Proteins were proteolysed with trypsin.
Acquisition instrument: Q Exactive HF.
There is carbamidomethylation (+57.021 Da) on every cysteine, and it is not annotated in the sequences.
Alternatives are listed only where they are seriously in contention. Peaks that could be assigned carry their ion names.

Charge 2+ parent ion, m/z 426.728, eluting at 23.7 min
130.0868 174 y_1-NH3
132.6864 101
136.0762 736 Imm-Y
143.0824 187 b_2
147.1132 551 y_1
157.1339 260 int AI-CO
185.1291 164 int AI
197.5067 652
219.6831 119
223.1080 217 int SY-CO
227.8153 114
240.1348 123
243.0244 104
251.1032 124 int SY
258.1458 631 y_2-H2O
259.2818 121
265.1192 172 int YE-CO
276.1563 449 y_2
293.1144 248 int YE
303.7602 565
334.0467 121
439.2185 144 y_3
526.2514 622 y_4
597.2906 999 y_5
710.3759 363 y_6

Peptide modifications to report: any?
No reportable modification.

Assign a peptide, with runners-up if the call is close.
* AAIASYEK (almost certain, 99%)